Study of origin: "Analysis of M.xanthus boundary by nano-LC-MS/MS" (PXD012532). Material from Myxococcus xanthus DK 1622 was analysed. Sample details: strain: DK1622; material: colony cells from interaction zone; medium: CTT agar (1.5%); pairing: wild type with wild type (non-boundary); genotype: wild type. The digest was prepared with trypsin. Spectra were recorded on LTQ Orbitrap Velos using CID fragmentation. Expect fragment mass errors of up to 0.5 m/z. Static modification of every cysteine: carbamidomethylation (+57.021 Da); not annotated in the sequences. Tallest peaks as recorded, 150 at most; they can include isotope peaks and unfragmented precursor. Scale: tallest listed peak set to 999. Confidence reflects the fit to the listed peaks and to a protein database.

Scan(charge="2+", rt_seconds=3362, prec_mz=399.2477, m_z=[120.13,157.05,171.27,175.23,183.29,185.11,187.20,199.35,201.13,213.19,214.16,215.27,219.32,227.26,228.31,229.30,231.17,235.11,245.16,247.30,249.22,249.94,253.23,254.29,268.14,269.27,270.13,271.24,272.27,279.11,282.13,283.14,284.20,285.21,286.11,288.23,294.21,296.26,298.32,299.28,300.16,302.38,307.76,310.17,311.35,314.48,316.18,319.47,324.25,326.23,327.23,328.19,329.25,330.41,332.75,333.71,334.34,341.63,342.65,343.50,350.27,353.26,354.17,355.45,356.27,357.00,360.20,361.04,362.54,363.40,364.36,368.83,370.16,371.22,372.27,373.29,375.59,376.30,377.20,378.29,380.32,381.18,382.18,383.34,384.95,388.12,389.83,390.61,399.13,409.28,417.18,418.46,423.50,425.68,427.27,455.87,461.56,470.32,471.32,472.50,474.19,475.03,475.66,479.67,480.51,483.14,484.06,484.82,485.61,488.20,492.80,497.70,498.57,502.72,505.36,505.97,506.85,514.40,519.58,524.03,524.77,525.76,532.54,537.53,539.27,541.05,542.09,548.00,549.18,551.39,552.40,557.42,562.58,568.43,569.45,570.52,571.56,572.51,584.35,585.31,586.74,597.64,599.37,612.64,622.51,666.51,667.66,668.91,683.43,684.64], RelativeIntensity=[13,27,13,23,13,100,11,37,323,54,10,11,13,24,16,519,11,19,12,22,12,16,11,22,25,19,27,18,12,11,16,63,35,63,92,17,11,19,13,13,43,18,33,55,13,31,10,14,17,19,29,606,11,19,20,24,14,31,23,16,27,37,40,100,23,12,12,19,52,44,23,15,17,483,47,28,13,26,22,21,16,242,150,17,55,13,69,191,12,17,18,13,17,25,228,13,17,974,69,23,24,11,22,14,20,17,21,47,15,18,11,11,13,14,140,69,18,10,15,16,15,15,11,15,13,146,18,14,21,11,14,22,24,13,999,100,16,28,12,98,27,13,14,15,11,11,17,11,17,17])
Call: DLVVPVR (prob. 98%)
Modifications: none
Elemental formula: C36H64N10O10
Error: +0.2 ppm
Cleavages seen: 4 of 6
Protein: Lipoprotein (MXAN_2792, Q1D8L4)
Residues: 119-125
Organism: Myxococcus xanthus
What each peak is: y1 175.23; y3 371.22; y4 470.32; y5 569.45; b2 229.30; b3 328.19; b4 427.27; y3-H2O 353.26; b3-H2O 310.17; a2 201.13; a3 300.16; y3 M+1 372.27; y4 M+1 471.32; y5 M+1 570.52